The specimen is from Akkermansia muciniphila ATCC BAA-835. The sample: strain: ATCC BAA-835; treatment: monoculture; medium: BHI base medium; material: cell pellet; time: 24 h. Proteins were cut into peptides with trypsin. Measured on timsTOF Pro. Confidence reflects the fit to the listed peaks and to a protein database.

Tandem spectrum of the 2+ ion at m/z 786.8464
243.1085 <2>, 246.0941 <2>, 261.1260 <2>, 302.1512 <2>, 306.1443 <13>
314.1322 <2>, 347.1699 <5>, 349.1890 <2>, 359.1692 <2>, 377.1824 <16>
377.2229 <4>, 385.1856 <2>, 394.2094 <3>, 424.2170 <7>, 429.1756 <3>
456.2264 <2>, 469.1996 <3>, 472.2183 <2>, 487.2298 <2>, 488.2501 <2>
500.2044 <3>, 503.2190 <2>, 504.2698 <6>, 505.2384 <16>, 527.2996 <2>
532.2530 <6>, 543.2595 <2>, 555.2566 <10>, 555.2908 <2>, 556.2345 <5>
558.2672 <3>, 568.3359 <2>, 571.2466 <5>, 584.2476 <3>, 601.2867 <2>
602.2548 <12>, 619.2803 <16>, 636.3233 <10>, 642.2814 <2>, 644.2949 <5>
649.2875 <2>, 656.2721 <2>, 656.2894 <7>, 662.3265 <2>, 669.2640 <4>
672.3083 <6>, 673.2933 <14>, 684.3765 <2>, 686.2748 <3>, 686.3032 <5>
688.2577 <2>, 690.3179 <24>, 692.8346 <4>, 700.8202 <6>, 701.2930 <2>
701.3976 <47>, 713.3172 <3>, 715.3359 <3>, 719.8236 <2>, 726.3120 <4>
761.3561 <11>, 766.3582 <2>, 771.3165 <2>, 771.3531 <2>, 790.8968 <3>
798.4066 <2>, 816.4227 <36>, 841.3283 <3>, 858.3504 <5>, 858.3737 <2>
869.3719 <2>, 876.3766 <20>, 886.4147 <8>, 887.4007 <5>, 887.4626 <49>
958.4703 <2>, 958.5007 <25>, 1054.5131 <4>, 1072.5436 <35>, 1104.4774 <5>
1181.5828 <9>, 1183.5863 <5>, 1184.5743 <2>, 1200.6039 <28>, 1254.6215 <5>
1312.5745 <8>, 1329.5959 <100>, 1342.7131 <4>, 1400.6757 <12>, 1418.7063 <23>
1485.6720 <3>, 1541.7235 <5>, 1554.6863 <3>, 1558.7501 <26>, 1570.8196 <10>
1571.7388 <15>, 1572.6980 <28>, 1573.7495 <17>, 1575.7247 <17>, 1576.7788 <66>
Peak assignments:
424.2170,y3
555.2566,y4
686.3032,y5
886.4147,y7
1104.4774,y9
1329.5959,y11
700.8202,y12^2
469.1996,b5
556.2345,b6
887.4007,b9
1312.5745,y11-17
656.2894,y11-18^2
669.2640,b7-18
869.3719,b9-18
Candidates: {"DGAPQSMTVMMYNK": 0.99}
Precursor mass error: +0.0 ppm | Matched intensity: 18% | Neutral mass: 1571.678 Da